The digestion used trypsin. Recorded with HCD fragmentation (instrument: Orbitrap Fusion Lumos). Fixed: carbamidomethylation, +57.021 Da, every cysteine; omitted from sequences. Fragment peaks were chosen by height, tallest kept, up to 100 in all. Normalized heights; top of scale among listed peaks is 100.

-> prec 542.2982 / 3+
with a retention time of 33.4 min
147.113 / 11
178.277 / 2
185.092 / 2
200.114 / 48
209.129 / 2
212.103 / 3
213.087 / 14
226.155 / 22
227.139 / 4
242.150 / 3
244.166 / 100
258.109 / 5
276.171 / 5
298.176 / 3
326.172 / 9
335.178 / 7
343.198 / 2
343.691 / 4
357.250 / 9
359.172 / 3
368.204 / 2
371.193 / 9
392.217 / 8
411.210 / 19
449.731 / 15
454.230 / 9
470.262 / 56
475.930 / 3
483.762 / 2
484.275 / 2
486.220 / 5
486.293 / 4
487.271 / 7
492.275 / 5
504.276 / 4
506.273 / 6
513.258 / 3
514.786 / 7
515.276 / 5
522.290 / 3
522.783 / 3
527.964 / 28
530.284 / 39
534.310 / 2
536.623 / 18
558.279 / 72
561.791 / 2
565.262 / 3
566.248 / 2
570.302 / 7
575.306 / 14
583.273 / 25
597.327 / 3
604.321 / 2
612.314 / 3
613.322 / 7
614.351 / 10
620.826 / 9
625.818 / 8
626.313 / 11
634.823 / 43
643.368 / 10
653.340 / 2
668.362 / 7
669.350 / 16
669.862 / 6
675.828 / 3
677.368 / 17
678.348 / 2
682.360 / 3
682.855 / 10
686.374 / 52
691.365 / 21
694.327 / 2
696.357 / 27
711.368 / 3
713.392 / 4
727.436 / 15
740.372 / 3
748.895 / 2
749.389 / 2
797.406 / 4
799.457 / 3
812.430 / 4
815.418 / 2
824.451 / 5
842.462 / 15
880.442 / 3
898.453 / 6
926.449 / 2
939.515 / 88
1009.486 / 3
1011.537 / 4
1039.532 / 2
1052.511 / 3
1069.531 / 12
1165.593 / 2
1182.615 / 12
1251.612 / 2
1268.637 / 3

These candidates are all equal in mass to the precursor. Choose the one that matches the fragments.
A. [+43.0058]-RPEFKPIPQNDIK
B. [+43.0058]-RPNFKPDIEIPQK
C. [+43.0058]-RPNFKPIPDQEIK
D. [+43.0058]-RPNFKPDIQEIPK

D.

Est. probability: 85%
Peak identities: y_1 = 147.113, int. PD-CO = 185.092, b_1 = 200.114, int. PN = 212.103, int. PD = 213.087, y_2-H2O = 226.155, y_2-NH3 = 227.139, int. IQ = 242.150, y_2 = 244.166, int. QE = 258.109, int. FK = 276.171, int. PDI = 326.172, b_5-NH3 2+ = 335.178, b_5 2+ = 343.691, y_3 = 357.250, int. PNF = 359.172, int. IQE = 371.193, b_6 2+ = 392.217, b_3 = 411.210, b_7 2+ = 449.731, int. PDIQ = 454.230, y_8 2+ = 470.262, y_12 3+ = 475.930, int. IQEI = 484.275, int. DIQE = 486.220, y_4 = 486.293, int. PNFK = 487.271, b_8 2+ = 506.273, a_4 = 530.284, y_9 2+ = 534.310, precursor-NH3 3+ = 536.623, b_4 = 558.279, b_9-NH3 2+ = 561.791, b_9 2+ = 570.302, int. PDIQE = 583.273, y_5-NH3 = 597.327, y_5 = 614.351, b_10-H2O 2+ = 625.818, b_10-NH3 2+ = 626.313, b_10 2+ = 634.823, b_5-H2O = 668.362, b_5-NH3 = 669.350, b_11-H2O 2+ = 682.360, b_11-NH3 2+ = 682.855, b_5 = 686.374, b_11 2+ = 691.365, int. PDIQEI = 696.357, y_12 2+ = 713.392, y_6 = 727.436, y_7-H2O = 824.451, y_7 = 842.462, b_7-H2O = 880.442, b_7 = 898.453, y_8 = 939.515, b_8 = 1011.537, b_10-NH3 = 1251.612, b_10 = 1268.637